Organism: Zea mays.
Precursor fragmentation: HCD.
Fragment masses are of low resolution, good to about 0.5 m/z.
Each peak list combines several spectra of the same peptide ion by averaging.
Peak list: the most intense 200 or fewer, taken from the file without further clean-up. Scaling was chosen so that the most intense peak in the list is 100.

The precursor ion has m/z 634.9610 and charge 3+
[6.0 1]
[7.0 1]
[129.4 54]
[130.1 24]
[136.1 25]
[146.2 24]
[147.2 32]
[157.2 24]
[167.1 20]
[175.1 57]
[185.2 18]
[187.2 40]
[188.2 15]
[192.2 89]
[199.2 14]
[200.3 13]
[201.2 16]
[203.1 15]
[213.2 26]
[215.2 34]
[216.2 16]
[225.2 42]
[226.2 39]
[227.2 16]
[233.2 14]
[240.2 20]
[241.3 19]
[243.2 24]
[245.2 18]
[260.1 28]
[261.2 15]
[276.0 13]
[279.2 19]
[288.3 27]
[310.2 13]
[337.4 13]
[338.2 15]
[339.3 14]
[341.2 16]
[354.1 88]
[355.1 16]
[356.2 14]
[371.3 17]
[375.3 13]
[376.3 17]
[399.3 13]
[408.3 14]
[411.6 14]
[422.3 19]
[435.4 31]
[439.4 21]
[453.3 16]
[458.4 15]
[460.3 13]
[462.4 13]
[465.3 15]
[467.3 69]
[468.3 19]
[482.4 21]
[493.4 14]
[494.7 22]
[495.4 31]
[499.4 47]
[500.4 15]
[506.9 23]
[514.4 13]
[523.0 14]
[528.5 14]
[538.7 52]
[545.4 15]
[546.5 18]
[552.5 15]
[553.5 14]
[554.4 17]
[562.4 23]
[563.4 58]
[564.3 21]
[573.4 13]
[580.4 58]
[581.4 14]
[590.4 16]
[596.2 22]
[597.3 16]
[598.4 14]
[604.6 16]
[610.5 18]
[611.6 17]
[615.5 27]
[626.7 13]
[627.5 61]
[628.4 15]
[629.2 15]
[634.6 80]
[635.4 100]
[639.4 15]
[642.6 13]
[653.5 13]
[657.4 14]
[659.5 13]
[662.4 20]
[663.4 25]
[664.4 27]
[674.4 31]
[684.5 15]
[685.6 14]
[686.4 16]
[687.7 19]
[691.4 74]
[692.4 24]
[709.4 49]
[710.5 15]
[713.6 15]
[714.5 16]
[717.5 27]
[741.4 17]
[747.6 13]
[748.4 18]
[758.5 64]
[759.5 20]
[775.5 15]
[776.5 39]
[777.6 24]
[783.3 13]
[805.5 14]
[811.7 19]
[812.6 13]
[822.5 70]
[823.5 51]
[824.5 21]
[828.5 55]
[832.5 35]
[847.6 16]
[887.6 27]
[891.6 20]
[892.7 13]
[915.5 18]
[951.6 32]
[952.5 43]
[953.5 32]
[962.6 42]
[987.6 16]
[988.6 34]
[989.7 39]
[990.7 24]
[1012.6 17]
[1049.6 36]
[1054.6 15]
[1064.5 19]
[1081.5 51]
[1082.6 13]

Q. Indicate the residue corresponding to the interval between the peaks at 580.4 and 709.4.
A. The difference is 129.0, which corresponds to glutamate (E), residue mass 129.0.

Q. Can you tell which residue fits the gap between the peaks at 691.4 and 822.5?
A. The match is methionine (M): gap 131.1, residue mass 131.0.

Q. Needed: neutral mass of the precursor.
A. Evaluating 3 × (m/z − 1.00728) gives 1901.861 Da.

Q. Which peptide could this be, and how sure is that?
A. SHEILENEEMQQM(ox)LR
Probability correct: 0.99

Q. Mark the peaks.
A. 175.1 is y1; 288.3 is y2; 435.4 is y3; 563.4 is y4; 691.4 is y5; 822.5 is y6; 951.6 is y7; 775.5 is y12^2; 225.2 is b2; 354.1 is b3; 467.3 is b4; 580.4 is b5; 709.4 is b6; 952.5 is b8; 1081.5 is b9; 157.2 is y1-18; 562.4 is b5-18; 805.5 is y6-17 or b7-18; 355.1 is b3 isotope; 468.3 is b4 isotope; 564.3 is y4 isotope; 581.4 is b5 isotope; 692.4 is y5 isotope; 710.5 is b6 isotope; 953.5 is b8 isotope; 1082.6 is b9 isotope

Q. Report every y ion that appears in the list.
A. y1, y2, y3, y4, y5, y6, y7 and y12.